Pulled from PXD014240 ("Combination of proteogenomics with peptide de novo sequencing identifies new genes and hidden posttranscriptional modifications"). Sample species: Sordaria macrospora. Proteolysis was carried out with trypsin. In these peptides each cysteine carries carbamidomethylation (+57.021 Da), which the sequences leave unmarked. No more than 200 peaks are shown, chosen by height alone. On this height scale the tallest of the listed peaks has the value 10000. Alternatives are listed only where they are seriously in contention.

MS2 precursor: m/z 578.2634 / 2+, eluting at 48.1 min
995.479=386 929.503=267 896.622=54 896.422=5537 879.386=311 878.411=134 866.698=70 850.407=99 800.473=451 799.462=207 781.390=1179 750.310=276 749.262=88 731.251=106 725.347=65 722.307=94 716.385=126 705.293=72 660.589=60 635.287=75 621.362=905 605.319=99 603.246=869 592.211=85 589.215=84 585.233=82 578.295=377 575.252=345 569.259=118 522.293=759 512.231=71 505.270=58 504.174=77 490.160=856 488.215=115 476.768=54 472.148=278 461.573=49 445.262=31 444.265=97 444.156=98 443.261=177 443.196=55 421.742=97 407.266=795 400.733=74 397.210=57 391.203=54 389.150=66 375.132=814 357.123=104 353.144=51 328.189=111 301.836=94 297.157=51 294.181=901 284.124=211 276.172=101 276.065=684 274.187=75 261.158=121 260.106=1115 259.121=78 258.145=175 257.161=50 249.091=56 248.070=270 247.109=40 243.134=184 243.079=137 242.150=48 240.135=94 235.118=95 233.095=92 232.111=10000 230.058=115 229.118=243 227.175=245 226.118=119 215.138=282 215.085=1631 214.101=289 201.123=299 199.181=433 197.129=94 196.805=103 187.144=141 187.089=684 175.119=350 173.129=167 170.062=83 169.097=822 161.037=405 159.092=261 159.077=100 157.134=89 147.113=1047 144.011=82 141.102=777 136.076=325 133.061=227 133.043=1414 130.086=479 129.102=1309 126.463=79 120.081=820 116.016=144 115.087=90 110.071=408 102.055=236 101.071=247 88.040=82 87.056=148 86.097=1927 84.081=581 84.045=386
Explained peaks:
mz,ion
84.08,K-NH3 immonium
86.10,L/I immonium
88.04,D immonium
120.08,F immonium
129.10,y(1)-H2O
130.09,y(1)-NH3
133.04,a(1)
147.11,y(1)
201.12,internal DL-CO
229.12,internal DL
232.11,a(2)
248.07,internal N[Deamidated]C-CO
260.11,b(2)
261.16,internal LF
276.07,internal N[Deamidated]C
276.17,y(2)-H2O
294.18,y(2)
328.19,internal VDL
357.12,b(3)-H2O
375.13,b(3)
391.20,y(6)^2
407.27,y(3)
488.22,internal CVDL
490.16,internal N[Deamidated]CVD
505.27,y(4)-NH3
522.29,y(4)
569.26,precursor-H2O^2
621.36,y(5)
731.25,b(6)-H2O
749.26,b(6)
781.39,y(6)
878.41,y(7)-H2O
879.39,y(7)-NH3
896.42,y(7)
995.48,y(8)
Leading candidate: CVN[Deamidated]CVDLFK
Confidence: very high
PTMs: deamidation on N3
Matched intensity: 68%
Cleavages seen: 8 of 8
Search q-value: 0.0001
Source protein: Phosphoketolase (SMACR_06396, A0A8S8ZI62)
Position in protein: 672-680
Neutral mass: 1154.512 Da